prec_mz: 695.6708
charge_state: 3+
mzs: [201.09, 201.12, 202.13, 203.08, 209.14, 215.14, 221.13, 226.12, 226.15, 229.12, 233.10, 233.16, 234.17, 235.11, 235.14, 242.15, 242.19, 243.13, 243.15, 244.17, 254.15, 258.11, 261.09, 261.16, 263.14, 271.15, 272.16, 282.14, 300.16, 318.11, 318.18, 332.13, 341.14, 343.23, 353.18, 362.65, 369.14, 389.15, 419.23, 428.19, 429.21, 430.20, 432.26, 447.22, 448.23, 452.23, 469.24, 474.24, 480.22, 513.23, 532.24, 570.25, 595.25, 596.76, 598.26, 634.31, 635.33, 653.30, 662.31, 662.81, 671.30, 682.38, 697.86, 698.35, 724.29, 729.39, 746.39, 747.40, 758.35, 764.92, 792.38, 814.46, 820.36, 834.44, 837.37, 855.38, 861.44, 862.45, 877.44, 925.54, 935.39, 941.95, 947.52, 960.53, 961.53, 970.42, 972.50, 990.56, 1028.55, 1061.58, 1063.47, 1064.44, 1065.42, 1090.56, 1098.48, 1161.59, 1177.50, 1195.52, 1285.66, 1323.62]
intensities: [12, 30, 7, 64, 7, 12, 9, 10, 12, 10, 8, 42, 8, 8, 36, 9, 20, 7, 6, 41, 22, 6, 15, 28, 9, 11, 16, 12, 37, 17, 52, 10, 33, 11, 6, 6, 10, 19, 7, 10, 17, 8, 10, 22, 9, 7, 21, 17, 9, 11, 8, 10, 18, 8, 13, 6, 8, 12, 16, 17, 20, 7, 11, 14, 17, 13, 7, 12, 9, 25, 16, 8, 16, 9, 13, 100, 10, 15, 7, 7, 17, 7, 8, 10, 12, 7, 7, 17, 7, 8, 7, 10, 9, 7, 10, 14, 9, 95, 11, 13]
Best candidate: AMEGIFIKPGADPSTGHDEL
P(correct): 99%
Elemental formula: C91H141N23O31S
Monoisotopic mass: 2083.9885 Da
Mass error: +1.0 ppm
Taxon: Rattus norvegicus
Observed mass: 2083.991 Da
Identified fragments: 513.23 -> y4+, 570.25 -> y5+, 671.30 -> y6+, 855.38 -> y8+, 428.19 -> y8++, 970.42 -> y9+, 1098.48 -> y11+, 1195.52 -> y12+, 598.26 -> y12++, 1323.62 -> y13+, 662.31 -> y13++, 792.38 -> y15++, 877.44 -> y17++, 941.95 -> y18++, 332.13 -> b3+, 389.15 -> b4+, 243.13 -> y2-H2O+, 653.30 -> y6-H2O+, 837.37 -> y8-H2O+, 1177.50 -> y12-H2O+, 226.12 -> internal-PGA, 318.11 -> internal-MEG, 318.18 -> internal-GIF, 447.22 -> internal-EGIF, 480.22 -> internal-PSTGH, 595.25 -> internal-PSTGHD, 662.81 -> y13++ isotope

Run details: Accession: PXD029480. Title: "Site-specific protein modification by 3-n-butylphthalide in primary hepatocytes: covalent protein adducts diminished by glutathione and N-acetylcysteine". The biological material was derived from Rattus norvegicus. Digested with trypsin. The spectra were recorded on Q Exactive HF-X.